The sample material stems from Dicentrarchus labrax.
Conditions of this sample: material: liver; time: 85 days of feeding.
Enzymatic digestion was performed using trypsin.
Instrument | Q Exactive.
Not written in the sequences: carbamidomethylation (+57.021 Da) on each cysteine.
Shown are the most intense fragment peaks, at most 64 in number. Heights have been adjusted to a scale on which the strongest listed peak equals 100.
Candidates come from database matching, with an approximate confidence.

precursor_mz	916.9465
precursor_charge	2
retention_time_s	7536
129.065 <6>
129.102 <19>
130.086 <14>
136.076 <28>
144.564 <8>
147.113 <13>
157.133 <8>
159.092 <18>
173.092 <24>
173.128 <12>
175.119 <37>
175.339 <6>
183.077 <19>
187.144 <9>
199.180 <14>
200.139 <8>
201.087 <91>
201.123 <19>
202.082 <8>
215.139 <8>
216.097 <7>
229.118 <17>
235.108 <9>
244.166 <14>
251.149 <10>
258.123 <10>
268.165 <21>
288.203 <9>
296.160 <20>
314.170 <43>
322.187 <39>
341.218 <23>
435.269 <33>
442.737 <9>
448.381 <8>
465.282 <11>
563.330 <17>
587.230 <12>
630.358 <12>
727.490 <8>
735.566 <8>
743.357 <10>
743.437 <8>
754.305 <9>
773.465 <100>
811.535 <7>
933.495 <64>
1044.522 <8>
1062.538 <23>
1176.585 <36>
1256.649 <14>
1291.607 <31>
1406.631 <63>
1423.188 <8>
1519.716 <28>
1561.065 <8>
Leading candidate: EAILDDNECPLQIFR [very high, 99%]
Mass error: +0.5 ppm; Backbone bonds with an ion: 12 of 14; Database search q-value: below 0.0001; Residues the ladder does not order: E1-A2, P10-L11
Labelled peaks: 175.119: y1, 322.187: y2, 435.269: y3, 563.330: y4, 773.465: y6, 933.495: y7, 1062.538: y8, 1176.585: y9, 1291.607: y10, 1406.631: y11, 1519.716: y12, 201.087: b2, 314.170: b3, 1044.522: y8-H2O, 183.077: b2-H2O, 296.160: b3-H2O, 173.092: a2, 201.123: internal LD-CO, 229.118: internal LD